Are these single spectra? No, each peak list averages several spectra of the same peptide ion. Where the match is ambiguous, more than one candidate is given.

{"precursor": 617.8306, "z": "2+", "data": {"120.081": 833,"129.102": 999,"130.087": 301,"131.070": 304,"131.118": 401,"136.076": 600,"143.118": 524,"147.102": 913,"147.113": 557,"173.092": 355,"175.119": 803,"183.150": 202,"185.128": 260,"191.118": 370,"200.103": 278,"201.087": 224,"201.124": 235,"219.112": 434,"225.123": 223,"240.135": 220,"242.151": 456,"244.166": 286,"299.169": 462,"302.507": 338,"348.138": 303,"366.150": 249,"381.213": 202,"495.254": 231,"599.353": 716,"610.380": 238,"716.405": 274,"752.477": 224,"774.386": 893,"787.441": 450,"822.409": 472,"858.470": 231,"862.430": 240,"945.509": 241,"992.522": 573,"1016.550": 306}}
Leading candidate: FAASAAVSIGNAR
ID confidence: confident, 99%
Other possibilities: none in contention
Modified residues: none; Elemental formula: C53H87N17O17; Share of listed intensity explained: 27%
Ion assignments: Imm-F 120.081, y1 175.119, a2 191.118, b2 219.112, int(AAV) 242.151, y7 716.405, y8 787.441, y9 858.470, y10 945.509, y11 1016.550

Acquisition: Derived from Escherichia coli. For these spectra the fragmentation method was HCD.